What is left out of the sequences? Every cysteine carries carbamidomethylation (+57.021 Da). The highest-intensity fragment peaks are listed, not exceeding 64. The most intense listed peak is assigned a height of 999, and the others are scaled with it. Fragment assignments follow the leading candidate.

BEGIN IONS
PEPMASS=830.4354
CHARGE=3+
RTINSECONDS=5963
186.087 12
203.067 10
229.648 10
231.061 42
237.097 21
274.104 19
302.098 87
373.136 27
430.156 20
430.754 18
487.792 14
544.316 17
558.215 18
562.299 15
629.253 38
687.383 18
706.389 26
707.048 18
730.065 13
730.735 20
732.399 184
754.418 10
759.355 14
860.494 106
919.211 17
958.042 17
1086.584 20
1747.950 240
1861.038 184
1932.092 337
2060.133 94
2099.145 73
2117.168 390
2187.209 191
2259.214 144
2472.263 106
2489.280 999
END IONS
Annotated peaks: 2489.28 -> precursor, 2117.17 -> y20, 1932.09 -> y18, 1747.95 -> y16, 1861.04 -> y17, 732.40 -> y7, 2259.21 -> y22, 860.49 -> y8, 2060.13 -> y19, 302.10 -> b3, 2099.15 -> y20-H2O, 231.06 -> b2, 629.25 -> b7, 373.14 -> b4, 430.16 -> b5, 274.10 -> a3, 558.22 -> b6, 430.75 -> y8++, 544.32 -> y10++, 562.30 -> y5, 730.07 -> y21+++, 186.09 -> int. GQ, 203.07 -> a2
Candidate sequences:
  DDAAGQAIANRFTANIKGLTQASR (90%)
PTMs: none; Precursor error: +2.5 ppm; Matched intensity: 86%; Bond coverage: 11 of 23; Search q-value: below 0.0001

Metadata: Sample species: Salmonella enterica subsp. enterica serovar Typhimurium str. 14028S. Sample details: strain: 14028s (NCTC 12023); genotype: wild type; material: whole cell lysate; treatment: growth temperature 20 °C; medium: LB medium. The proteins were cleaved with trypsin. Instrument used: Q Exactive.